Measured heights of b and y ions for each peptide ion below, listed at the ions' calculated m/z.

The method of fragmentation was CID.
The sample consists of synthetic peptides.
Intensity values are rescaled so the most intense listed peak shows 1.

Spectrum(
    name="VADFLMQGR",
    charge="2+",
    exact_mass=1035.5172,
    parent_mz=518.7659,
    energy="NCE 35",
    mz=[171.113, 175.119, 232.140, 246.123, 286.140, 360.199, 376.200, 433.208, 433.713, 469.232, 491.239, 546.292, 604.324, 677.333, 751.392, 805.391, 862.413, 866.419, 937.456],
    ab=[0.11, 0.04, 0.17, 0.01, 0.17, 0.35, 0.04, 0.26, 0.26, 0.02, 1.00, 0.48, 0.45, 0.21, 0.23, 0.15, 0.04, 0.62, 0.06],
    ann=["b2", "y1", "y2", "y4++", "b3", "y3", "y6++", "b4", "y7++", "y8++", "y4", "b5", "y5", "b6", "y6", "b7", "b8", "y7", "y8"]
)

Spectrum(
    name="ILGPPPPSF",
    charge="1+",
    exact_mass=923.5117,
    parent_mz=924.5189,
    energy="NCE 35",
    mz=[284.197, 350.171, 381.250, 447.224, 478.302, 544.277, 575.355, 641.329, 672.408, 698.351, 759.440, 811.435],
    ab=[0.01, 0.04, 0.01, 0.30, 0.03, 0.68, 0.04, 1.00, 0.02, 0.67, 0.18, 0.03],
    ann=["b3", "y3", "b4", "y4", "b5", "y5", "b6", "y6", "b7", "y7", "b8", "y8"]
)

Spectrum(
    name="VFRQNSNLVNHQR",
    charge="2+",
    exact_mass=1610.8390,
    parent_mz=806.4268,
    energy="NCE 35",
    mz=[247.144, 303.178, 403.245, 440.236, 480.257, 484.257, 529.791, 531.304, 541.279, 554.279, 605.308, 645.347, 653.348, 655.342, 683.358, 719.371, 732.379, 756.893, 766.432, 846.422, 880.475, 959.506, 967.507, 1058.574, 1081.550, 1172.617, 1209.608, 1309.676, 1437.735],
    ab=[0.07, 0.16, 0.35, 0.43, 0.04, 0.02, 0.01, 0.15, 0.02, 0.61, 0.09, 0.22, 0.38, 0.54, 0.29, 0.82, 0.14, 0.25, 0.44, 0.31, 0.30, 0.28, 0.58, 0.89, 0.70, 1.00, 0.96, 0.48, 0.90],
    ann=["b2", "y2", "b3", "y3", "b8++", "y8++", "b9++", "b4", "y9++", "y4", "y10++", "b5", "y5", "b11++", "y11++", "b12++", "b6", "y12++", "y6", "b7", "y7", "b8", "y8", "b9", "y9", "b10", "y10", "b11", "b12"]
)

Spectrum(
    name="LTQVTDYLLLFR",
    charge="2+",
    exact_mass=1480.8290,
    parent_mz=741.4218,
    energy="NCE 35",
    mz=[215.139, 322.187, 343.198, 435.271, 442.266, 470.269, 520.792, 543.314, 548.355, 634.356, 658.341, 661.440, 684.880, 821.404, 824.503, 934.488, 939.530, 1040.578, 1047.572, 1139.646, 1160.656, 1267.704, 1307.725, 1368.752],
    ab=[0.01, 0.36, 0.11, 0.54, 0.19, 0.01, 0.01, 0.07, 0.43, 0.41, 0.09, 0.20, 0.07, 0.08, 0.22, 0.22, 0.36, 1.00, 0.34, 0.39, 0.29, 0.13, 0.10, 0.01],
    ann=["b2", "y2", "b3", "y3", "b4", "y7++", "y8++", "b5", "y4", "y10++", "b6", "y5", "y11++", "b7", "y6", "b8", "y7", "y8", "b9", "y9", "b10", "y10", "b11", "y11"]
)

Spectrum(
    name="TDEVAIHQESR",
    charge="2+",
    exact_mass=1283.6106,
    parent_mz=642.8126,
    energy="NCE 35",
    mz=[217.082, 262.151, 328.659, 346.124, 385.201, 391.194, 420.720, 445.193, 470.254, 512.241, 516.230, 519.252, 534.775, 555.757, 592.289, 629.314, 656.311, 766.373, 769.395, 840.432, 894.432, 939.501, 1023.474, 1068.543, 1110.506, 1183.570],
    ab=[0.10, 0.21, 0.06, 0.18, 0.03, 0.09, 0.05, 0.10, 0.21, 0.02, 0.20, 0.34, 0.55, 0.01, 0.07, 0.12, 1.00, 0.18, 0.51, 0.73, 0.09, 0.12, 0.27, 0.04, 0.02, 0.01],
    ann=["b2", "y2", "y5++", "b3", "y6++", "y3", "y7++", "b4", "y8++", "b9++", "b5", "y4", "y9++", "b10++", "y10++", "b6", "y5", "b7", "y6", "y7", "b8", "y8", "b9", "y9", "b10", "y10"]
)

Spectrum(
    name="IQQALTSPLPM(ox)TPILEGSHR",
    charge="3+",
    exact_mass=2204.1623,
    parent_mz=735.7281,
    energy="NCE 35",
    mz=[242.150, 293.141, 312.178, 349.683, 370.208, 399.210, 406.225, 441.246, 454.751, 456.231, 505.275, 554.330, 578.793, 585.274, 627.319, 655.377, 683.861, 698.358, 742.409, 775.903, 811.442, 826.427, 839.462, 882.969, 908.495, 918.488, 952.546, 982.517, 1009.543, 1016.033, 1046.546, 1049.599, 1156.578, 1196.634, 1253.631, 1297.682, 1366.715, 1463.767],
    ab=[0.10, 0.01, 0.01, 0.01, 0.07, 0.01, 0.01, 0.08, 0.02, 0.03, 0.01, 0.19, 0.01, 0.02, 0.71, 0.21, 0.04, 0.06, 0.01, 0.66, 0.01, 1.00, 0.01, 0.44, 0.06, 0.42, 0.05, 0.87, 0.03, 0.01, 0.01, 0.01, 0.01, 0.01, 0.03, 0.01, 0.01, 0.01],
    ann=["b2", "y5++", "y2", "y6++", "b3", "y3", "y7++", "b4", "y8++", "y4", "y9++", "b5", "y10++", "y5", "y11++", "b6", "y12++", "y6", "b7", "y14++", "y7", "y15++", "b8", "y16++", "y8", "y17++", "b9", "y18++", "y9", "b19++", "y19++", "b10", "y10", "b11", "y11", "b12", "y12", "y13"]
)